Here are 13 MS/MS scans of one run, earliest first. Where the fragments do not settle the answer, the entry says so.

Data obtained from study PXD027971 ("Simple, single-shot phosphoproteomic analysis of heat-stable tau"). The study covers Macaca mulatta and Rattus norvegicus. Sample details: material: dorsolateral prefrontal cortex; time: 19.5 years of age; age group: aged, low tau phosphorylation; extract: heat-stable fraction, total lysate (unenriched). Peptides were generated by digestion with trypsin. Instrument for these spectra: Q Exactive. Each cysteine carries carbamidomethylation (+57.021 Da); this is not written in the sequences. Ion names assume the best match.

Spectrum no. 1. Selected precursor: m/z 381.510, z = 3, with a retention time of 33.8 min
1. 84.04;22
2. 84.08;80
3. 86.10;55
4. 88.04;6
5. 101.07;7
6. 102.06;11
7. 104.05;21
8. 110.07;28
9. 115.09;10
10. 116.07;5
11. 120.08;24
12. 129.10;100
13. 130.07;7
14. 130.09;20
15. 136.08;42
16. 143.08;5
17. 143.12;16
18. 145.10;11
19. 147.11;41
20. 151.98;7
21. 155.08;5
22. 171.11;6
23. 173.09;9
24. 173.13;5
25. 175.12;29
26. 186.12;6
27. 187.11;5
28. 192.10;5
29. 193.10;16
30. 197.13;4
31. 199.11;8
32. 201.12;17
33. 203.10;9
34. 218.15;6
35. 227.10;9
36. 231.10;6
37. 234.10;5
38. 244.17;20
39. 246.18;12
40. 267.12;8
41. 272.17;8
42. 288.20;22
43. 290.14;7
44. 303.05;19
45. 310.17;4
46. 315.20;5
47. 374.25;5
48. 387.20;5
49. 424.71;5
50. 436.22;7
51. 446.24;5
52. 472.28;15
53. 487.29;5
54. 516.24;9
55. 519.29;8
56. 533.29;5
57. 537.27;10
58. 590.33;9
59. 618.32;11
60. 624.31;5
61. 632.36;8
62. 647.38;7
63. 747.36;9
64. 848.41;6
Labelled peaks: y1-H2O 129.10, K-NH3 immonium 84.08, Y immonium 136.08, y1 147.11, E-H2O immonium 84.04, M immonium 104.05, y1-NH3 130.09, y5 618.32, E immonium 102.06, y6 747.36, a2 267.12, D immonium 88.04, y7 848.41, y3 374.25, y7²⁺ 424.71
What it could be:
* MYTEDEARK (very high, 99%)
Share of listed intensity explained: 43%; Neutral mass: 1141.508 Da; Order not shown by the fragments: M1-Y2, D5-E6, A7-R8

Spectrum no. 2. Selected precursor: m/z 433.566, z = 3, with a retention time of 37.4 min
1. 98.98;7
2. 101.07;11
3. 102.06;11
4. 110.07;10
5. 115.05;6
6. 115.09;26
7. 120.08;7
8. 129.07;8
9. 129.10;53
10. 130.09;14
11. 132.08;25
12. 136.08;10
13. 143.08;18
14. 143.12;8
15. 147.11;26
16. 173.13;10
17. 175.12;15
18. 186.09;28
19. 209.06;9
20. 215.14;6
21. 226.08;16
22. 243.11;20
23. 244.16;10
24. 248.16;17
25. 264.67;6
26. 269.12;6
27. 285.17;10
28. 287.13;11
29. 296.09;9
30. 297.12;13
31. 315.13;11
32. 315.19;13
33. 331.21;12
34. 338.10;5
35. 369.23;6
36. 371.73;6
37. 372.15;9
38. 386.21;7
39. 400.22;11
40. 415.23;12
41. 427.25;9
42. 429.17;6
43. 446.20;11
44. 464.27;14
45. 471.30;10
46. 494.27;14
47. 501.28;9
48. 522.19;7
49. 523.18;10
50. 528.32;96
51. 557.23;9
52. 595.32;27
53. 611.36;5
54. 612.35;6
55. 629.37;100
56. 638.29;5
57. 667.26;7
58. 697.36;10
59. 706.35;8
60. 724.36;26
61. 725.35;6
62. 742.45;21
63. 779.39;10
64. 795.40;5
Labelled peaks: y6 629.37, y5 528.32, y1-H2O 129.10, internal GQ 186.09, y1 147.11, y7 742.45, b2 243.11, b2-NH3 226.08, y9²⁺ 464.27, y1-NH3 130.09, y6²⁺ 315.19, internal QEG-H2O 297.12, Q immonium 101.07, E immonium 102.06, internal QEG 315.13, y2 244.16, internal GAR 285.17, y4 471.30, y8-NH3²⁺ 427.25, b5 557.23, b3 372.15, internal GA 129.07, internal TGAR 386.21, y5²⁺ 264.67, y7²⁺ 371.73, internal IT 215.14, b4 429.17, y6-NH3 612.35, y6-H2O 611.36
What it could be:
* NQEGQITGARPK (very high, 99%)
Share of listed intensity explained: 58%; Neutral mass: 1297.676 Da; Order not shown by the fragments: N1-Q2, A9-R10

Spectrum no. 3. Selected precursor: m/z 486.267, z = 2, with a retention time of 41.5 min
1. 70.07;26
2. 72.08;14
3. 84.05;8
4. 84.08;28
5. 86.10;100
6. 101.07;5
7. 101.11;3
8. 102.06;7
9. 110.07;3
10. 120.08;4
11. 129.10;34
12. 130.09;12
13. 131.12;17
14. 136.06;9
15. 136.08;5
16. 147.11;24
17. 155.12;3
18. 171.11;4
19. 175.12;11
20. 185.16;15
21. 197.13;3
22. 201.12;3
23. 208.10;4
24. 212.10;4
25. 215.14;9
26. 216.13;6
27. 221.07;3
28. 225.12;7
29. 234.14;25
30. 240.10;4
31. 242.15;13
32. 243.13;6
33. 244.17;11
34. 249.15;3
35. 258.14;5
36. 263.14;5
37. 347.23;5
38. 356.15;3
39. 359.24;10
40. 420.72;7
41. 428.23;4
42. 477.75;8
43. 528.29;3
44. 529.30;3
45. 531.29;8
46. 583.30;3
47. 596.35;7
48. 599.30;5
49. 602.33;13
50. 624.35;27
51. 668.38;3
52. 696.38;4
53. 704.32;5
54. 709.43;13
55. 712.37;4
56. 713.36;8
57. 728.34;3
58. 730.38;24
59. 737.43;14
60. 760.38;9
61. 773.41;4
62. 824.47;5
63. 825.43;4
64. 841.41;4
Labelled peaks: L/I immonium 86.10, y7 730.38, b2 242.15, y6 602.33, y1 175.12, y3 359.24, y5 531.29, precursor-NH3²⁺ 477.75, Q-NH3 immonium 84.05, y7-NH3 713.36, b2-NH3 225.12, y8-H2O²⁺ 420.72, Q immonium 101.07, y7-H2O 712.37
What it could be:
* LQQAGDALR (very high, 99%)
Share of listed intensity explained: 34%; Neutral mass: 970.519 Da; Order not shown by the fragments: L1-Q2, G5-D6, A7-L8

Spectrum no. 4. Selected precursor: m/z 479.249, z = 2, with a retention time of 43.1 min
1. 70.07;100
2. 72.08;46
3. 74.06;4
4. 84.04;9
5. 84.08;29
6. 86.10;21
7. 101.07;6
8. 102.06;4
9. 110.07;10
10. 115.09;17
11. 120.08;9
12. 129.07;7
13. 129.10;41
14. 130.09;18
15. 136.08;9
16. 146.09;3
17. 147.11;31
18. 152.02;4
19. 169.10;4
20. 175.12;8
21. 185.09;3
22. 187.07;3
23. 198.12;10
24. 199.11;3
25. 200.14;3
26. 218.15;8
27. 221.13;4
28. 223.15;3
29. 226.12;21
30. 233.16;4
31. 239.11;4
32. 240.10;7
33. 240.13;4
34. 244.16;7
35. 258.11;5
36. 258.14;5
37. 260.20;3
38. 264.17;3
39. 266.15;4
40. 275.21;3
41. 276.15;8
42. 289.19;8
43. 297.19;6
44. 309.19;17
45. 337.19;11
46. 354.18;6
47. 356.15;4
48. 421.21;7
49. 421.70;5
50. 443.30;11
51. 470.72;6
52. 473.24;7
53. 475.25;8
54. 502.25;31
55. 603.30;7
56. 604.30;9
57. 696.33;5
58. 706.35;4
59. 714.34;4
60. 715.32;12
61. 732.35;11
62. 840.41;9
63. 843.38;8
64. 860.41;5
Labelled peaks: P immonium 70.07, y1-H2O 129.10, y1 147.11, K-NH3 immonium 84.08, y1-NH3 130.09, b3-H2O 337.19, E-H2O immonium 84.04, y5 603.30, y2 244.16, b2 258.14, T immonium 74.06, b6 714.34, b2-H2O 240.13, a1 102.06, internal PEE 356.15
What it could be:
* EKPEETPK (high, 95%)
Share of listed intensity explained: 40%; Neutral mass: 956.483 Da; Order not shown by the fragments: E1-K2, E4-T6

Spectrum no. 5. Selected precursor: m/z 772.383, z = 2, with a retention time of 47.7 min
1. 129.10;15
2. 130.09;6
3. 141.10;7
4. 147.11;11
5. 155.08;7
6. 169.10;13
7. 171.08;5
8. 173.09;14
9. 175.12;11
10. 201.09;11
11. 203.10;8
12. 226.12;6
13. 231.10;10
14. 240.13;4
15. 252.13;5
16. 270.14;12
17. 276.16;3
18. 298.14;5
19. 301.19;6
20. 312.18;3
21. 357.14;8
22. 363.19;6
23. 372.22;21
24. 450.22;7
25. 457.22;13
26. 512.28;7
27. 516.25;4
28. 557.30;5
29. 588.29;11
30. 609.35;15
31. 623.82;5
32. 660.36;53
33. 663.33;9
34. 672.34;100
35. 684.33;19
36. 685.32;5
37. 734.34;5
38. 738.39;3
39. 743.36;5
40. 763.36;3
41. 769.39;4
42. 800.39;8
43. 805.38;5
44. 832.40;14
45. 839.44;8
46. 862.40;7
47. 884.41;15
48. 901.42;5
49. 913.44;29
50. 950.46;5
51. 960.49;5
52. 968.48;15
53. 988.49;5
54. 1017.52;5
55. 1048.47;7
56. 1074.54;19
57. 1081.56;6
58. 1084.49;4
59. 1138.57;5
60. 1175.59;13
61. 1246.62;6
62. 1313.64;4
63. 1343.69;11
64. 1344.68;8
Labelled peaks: y14²⁺ 672.34, y6 660.36, y11 1074.54, b10 884.41, y1-H2O 129.10, a2 173.09, y8 832.40, internal PA 169.10, y12 1175.59, a3 270.14, y12²⁺ 588.29, y1 147.11, y14 1343.69, b2 201.09, y14-H2O²⁺ 663.33, internal PA-CO 141.10, internal PATGGK 512.28, y4 450.22, y1-NH3 130.09, y13 1246.62, y3 363.19, y13²⁺ 623.82, y10 1017.52, b3 298.14, y9 960.49, b9 769.39, y2 276.16
What it could be:
* AEPATGGKGDPLSSEK (very high, 99%)
Share of listed intensity explained: 57%; Neutral mass: 1542.751 Da; Order not shown by the fragments: A1-E2, P11-L12
Looks chimeric with: TESSGIETEPTVHR/2 at m/z 771.87, with y1 175.12, b2 231.10, y2 312.18, y5 609.35, y6 738.39, y7 839.44, y8 968.48, y9 1081.56

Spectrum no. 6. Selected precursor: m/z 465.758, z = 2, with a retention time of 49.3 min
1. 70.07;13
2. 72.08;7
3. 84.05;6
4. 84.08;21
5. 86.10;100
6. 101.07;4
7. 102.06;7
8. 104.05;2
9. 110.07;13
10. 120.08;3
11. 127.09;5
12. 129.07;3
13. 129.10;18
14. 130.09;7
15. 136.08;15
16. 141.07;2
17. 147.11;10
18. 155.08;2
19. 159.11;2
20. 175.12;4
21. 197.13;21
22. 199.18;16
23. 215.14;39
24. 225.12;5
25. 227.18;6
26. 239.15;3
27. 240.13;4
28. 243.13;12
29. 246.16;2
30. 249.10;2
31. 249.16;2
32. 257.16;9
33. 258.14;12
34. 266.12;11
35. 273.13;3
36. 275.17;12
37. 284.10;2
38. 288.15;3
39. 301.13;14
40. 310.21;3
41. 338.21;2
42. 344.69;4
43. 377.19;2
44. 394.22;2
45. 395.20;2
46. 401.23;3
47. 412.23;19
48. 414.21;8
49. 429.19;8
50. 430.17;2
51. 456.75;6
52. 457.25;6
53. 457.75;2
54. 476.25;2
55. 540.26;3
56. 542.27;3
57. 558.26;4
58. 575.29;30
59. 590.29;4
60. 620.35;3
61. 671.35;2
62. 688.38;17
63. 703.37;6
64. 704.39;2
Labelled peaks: L/I immonium 86.10, a2 215.14, y4 575.29, K-NH3 immonium 84.08, y3 412.23, y1-H2O 129.10, y5 688.38, internal LI-CO 199.18, Y immonium 136.08, internal YH 301.13, H immonium 110.07, b2 243.13, y2 275.17, y2-NH3 258.14, internal HQ 266.12, y1 147.11, y2-H2O 257.16, internal YHQ 429.19, internal IYH 414.21, a1 102.06, y1-NH3 130.09, precursor-H2O²⁺ M+1 457.25, precursor-H2O²⁺ 456.75, internal LI 227.18, E-H2O immonium 84.05, b2-H2O 225.12, y5²⁺ 344.69, y4-NH3 558.26, Q immonium 101.07, internal IYHQ 542.27, internal YH-CO 273.13, y4²⁺ 288.15, y3-H2O 394.22, b3-H2O 338.21, y3-NH3 395.20, y5-NH3 671.35
What it could be:
* ELIYHQK (very high, 99%)
Share of listed intensity explained: 81%; Neutral mass: 929.501 Da; Order not shown by the fragments: E1-L2

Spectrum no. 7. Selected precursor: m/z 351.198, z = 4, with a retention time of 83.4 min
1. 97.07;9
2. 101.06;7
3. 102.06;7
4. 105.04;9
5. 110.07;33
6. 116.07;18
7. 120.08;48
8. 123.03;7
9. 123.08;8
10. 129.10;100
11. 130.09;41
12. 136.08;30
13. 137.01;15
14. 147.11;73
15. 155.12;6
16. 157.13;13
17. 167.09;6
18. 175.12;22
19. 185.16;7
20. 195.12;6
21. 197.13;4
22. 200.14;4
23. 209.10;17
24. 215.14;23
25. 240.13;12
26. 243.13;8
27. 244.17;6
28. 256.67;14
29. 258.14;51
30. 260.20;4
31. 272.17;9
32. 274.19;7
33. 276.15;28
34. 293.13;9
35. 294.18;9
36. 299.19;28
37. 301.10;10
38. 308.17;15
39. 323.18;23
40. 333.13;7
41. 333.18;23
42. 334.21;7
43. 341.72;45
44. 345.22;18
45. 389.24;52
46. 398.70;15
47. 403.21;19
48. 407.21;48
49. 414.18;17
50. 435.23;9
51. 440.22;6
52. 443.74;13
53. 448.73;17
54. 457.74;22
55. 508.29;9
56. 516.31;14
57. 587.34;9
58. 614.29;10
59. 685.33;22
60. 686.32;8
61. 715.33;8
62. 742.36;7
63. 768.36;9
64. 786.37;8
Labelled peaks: y1-H2O 129.10, y1 147.11, y3 389.24, y2-H2O 258.14, b7²⁺ 407.21, y1-NH3 130.09, y2 276.15, b8²⁺ 457.74, b8-H2O²⁺ 448.73, b7-NH3²⁺ 398.70, E immonium 102.06, y3²⁺ 195.12, b2 200.14
What it could be:
* KANDRLDTVIEK (very high, 99%)
Share of listed intensity explained: 40%; Neutral mass: 1400.763 Da; Order not shown by the fragments: K1-A2, N3-D7

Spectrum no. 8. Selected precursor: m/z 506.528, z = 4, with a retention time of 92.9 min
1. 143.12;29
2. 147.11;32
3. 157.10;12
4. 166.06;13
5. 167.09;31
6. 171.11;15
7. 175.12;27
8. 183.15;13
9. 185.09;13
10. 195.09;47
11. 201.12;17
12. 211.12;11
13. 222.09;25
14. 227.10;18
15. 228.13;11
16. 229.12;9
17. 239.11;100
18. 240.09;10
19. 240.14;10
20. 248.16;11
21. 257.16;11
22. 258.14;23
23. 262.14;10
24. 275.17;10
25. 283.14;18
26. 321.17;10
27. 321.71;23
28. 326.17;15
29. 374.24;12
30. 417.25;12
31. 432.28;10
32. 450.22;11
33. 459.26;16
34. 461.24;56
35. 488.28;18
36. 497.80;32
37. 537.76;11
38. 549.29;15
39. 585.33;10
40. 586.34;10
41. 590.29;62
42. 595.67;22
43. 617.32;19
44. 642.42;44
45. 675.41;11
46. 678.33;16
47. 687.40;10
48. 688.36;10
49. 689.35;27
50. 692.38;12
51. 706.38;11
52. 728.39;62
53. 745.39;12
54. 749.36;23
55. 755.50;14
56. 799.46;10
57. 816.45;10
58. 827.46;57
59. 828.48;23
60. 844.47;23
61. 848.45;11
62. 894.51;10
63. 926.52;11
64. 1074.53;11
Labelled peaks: b2 239.11, y1 147.11, y15²⁺ 844.47, y2-NH3 258.14, y16³⁺ 595.67, y3 374.24, y2-H2O 257.16, a2 211.12, y2 275.17
What it could be:
* THPSSQRPLKSETSIVQK (high, 90%)
Share of listed intensity explained: 19%; Neutral mass: 2022.083 Da; Order not shown by the fragments: T1-H2, S4-I15
Looks chimeric with: GLSSVPEVAEVESSK/3 at m/z 506.59, with b2 171.11, y3 321.17, y4 450.22, y5 549.29, y6 678.33, y7 749.36, y10 1074.53

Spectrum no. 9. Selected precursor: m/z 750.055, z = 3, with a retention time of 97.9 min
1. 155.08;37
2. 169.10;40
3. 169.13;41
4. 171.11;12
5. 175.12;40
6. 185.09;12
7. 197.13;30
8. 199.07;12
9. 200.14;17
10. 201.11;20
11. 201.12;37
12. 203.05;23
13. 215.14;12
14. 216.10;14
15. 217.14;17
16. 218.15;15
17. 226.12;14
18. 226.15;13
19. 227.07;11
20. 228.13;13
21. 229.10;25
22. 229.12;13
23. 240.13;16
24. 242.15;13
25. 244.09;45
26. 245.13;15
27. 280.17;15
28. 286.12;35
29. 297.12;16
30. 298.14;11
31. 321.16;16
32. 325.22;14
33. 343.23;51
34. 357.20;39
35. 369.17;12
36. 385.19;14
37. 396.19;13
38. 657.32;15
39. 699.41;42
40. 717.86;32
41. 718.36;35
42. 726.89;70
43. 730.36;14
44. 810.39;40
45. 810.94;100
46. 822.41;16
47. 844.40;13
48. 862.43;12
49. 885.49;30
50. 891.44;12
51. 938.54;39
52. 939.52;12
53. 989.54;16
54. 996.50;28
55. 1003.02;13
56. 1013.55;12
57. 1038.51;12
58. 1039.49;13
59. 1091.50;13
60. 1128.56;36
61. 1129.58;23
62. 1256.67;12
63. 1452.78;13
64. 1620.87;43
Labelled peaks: y16²⁺ 810.94, y14²⁺ 726.89, y3 343.23, b2 244.09, y16 1620.87, y11 1128.56, internal GPM 286.12, y9 885.49, y10-NH3 996.50, y3-H2O 325.22, internal GPMV 385.19, a2 216.10, y5-H2O²⁺ 242.15, y14 1452.78, y20²⁺ 1003.02, y10 1013.55, y12 1256.67, b2-NH3 227.07
What it could be:
* DQGPMVPAPVKDQGPMVSAPVK (high, 90%)
Share of listed intensity explained: 37%; Neutral mass: 2247.143 Da; Order not shown by the fragments: D1-Q2, G3-V6, P7-A8, P9-V10, G14-A19, P20-K22

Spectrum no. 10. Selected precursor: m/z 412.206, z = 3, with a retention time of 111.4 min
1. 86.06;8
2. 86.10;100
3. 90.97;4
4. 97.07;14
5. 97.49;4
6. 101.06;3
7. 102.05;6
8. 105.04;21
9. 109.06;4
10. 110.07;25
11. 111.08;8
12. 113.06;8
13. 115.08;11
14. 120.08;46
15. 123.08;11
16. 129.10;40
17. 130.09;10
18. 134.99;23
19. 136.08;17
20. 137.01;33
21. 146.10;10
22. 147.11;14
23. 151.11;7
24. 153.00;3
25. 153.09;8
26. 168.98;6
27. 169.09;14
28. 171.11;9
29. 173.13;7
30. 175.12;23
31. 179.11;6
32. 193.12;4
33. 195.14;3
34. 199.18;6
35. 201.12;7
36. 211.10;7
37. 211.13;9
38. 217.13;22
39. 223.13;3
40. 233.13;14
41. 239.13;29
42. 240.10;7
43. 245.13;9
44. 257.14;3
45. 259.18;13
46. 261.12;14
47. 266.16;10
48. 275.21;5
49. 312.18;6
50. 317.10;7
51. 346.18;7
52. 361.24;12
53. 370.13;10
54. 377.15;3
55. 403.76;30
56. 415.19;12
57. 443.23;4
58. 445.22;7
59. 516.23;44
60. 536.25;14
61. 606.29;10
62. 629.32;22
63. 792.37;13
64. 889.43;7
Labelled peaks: L/I immonium 86.10, b6 516.23, y1 175.12, b7 629.32, b5 415.19, y6 606.29, y9-H2O²⁺ 445.22, y9-H2O 889.43
What it could be:
* QAAGSTLGTASDR (very low, 35%)
Neutral mass: 1233.596 Da

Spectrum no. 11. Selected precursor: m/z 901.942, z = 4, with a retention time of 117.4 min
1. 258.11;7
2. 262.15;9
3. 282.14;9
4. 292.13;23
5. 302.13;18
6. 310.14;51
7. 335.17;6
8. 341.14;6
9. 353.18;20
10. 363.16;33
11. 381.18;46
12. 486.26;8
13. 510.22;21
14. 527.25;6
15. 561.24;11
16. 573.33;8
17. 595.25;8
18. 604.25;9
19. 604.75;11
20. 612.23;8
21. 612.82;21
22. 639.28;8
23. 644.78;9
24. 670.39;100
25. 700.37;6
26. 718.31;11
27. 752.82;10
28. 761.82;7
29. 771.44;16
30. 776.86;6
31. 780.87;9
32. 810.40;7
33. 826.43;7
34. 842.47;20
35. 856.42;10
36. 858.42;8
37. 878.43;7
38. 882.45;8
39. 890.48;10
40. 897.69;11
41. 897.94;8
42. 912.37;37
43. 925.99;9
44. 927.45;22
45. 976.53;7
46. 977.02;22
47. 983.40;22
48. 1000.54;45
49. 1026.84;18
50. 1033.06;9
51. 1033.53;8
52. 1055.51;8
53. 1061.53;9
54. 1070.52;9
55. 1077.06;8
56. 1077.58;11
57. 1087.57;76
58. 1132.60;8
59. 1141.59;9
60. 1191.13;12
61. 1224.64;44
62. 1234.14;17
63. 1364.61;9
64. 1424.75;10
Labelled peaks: y6 670.39, y11 1087.57, b3-NH3 310.14, b4-NH3 381.18, y10 1000.54, y12 1224.64, b10-H2O 912.37, b11-H2O 983.40, b5-NH3 510.22, y12²⁺ 612.82, y8 842.47, internal TAE 302.13, y31³⁺ 1026.84, y24²⁺ 1234.14, y7 771.44, precursor-NH3⁴⁺ 897.69, b12-NH3²⁺ 561.24, b13-NH3²⁺ 604.75, b15-H2O²⁺ 718.31, y14 1424.75, y17²⁺ 890.48, y20²⁺ 1033.06, y2 262.15, b13-H2O²⁺ 604.25, y18²⁺ 925.99, y22-NH3²⁺ 1132.60, precursor-NH3⁴⁺ M+1 897.94, y5 573.33, y19²⁺ 976.53, y16²⁺ 826.43, b16-H2O²⁺ 761.82, internal AEG 258.11, b5 527.25
What it could be:
* QPTAEGSGSDAHSVESLTAQNLSLHSGTATPPLTSR (high, 90%)
Share of listed intensity explained: 68%; Neutral mass: 3603.739 Da; Order not shown by the fragments: Q1-E5, G6-H12, S13-S16, N21-L22, S23-L24, G27-T28, P32-T34, S35-R36

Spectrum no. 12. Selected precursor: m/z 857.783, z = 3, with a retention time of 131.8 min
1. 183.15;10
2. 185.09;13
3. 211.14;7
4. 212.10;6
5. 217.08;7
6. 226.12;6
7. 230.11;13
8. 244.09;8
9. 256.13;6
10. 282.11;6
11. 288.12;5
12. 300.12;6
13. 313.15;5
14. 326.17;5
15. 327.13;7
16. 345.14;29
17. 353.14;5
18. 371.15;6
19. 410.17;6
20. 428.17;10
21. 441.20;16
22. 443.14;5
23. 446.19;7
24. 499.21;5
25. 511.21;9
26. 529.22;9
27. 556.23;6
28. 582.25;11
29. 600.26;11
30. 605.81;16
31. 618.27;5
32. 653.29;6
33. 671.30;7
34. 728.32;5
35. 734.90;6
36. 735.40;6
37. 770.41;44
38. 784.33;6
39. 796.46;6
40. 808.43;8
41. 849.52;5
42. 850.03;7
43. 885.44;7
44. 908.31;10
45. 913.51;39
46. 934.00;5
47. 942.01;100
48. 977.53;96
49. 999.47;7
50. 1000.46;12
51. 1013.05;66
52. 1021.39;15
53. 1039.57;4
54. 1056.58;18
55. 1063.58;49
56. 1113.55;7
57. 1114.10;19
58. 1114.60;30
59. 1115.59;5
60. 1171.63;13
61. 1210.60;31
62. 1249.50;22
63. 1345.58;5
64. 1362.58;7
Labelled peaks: y17²⁺ 942.01, y18²⁺ 977.53, y19²⁺ 1013.05, y20²⁺ 1063.58, y16²⁺ 913.51, y21²⁺ M+1 1114.60, b4 345.14, y21²⁺ 1114.10, y10 1056.58, b3 230.11, internal PS 185.09, y22²⁺ 1171.63, b7-H2O 600.26, internal PL-CO 183.15, b5-H2O 428.17, b6-H2O 529.22, internal GAD 244.09, y14²⁺ 808.43, internal DT 217.08, internal PL 211.14, b8-H2O 671.30, b5 446.19, b4-H2O 327.13, internal AGP 226.12, y8 796.46, y13²⁺ M+1 735.40, b3-H2O 212.10, y13²⁺ 734.90, internal ADT 288.12, b9-H2O 728.32, b7 618.27, internal SPGA 313.15
What it could be:
* TGADTTAAGPLFQQRPYPSPGAVLR (high, 90%)
Share of listed intensity explained: 67%; Neutral mass: 2570.327 Da; Order not shown by the fragments: T1-A3, P10-L11, Q13-R15, P16-Y17, P18-R25

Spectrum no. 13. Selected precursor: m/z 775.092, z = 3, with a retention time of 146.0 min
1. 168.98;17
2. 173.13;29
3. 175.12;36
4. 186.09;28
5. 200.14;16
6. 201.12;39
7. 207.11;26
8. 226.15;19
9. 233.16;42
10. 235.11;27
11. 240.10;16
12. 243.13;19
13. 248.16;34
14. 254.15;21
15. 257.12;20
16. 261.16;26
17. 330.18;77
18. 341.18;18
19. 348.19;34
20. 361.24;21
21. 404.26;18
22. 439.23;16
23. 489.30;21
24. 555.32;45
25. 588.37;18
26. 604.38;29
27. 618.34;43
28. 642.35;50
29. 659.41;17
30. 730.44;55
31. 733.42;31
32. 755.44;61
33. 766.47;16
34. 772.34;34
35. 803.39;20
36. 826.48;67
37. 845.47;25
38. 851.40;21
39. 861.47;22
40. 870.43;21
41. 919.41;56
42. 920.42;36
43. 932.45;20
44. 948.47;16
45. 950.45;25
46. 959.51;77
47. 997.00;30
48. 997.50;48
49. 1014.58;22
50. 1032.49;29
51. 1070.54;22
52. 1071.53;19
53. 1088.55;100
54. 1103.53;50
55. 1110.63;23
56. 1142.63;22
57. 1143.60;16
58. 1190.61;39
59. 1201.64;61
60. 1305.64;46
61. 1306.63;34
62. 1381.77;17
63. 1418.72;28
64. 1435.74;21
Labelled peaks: y8 826.48, y7 755.44, y6 642.35, y5 555.32, y1 175.12, b2 186.09, y11 1110.63, b3 257.12, y14 1381.77, b5-H2O 439.23, b3-NH3 240.10
What it could be:
* NAATVDELKASIGNIALSPSPVR (high, 90%)
Share of listed intensity explained: 19%; Neutral mass: 2322.254 Da; Order not shown by the fragments: N1-A2, T4-K9, A10-I12, G13-I15, P19-V22